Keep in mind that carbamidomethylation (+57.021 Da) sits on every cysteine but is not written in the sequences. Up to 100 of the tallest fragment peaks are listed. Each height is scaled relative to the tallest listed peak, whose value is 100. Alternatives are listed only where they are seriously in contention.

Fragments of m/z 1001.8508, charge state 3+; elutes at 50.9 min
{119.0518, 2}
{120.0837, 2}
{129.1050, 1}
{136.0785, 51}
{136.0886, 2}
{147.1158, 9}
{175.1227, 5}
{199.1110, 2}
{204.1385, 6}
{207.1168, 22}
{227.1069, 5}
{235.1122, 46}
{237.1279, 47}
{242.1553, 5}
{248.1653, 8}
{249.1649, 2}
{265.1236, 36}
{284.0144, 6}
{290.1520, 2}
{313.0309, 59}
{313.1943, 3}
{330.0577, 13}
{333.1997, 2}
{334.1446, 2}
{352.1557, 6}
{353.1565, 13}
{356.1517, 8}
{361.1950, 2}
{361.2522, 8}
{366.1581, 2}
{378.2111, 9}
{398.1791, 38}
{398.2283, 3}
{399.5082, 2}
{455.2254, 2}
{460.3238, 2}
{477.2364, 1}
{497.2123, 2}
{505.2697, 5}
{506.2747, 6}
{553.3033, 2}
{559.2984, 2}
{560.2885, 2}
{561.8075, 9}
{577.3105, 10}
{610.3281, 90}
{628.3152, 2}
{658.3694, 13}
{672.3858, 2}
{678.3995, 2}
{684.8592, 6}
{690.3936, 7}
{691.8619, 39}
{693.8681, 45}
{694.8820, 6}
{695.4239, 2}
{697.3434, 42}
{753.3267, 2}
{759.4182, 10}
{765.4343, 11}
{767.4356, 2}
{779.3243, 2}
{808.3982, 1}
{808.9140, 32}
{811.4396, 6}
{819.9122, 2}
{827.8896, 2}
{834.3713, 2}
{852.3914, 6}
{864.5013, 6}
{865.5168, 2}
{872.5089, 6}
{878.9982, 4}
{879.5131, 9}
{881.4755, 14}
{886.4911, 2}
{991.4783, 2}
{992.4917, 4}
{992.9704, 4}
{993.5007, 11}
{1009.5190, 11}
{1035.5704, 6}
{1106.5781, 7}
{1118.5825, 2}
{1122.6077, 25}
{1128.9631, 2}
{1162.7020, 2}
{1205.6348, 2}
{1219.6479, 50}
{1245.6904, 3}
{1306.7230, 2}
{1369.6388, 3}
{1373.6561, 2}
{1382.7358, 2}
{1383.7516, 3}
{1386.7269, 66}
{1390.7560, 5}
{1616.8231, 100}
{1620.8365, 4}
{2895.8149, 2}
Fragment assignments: y2+ +TK = 248.1653, y8+ = 864.5013, y11+ +PEE = 1219.6479, b14++ = 811.4396, b9-H2O++ = 506.2747, imm F = 120.0837, imm Y = 136.0785
Proposed sequence: PKVQVEYKGETKSFYPEEVSSMVLTK (uncertain, 60%)
Neutral mass: 3002.531 Da

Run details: The sample was obtained from Homo sapiens. Proteins were subjected to digestion with trypsin. Fragmentation technique: HCD.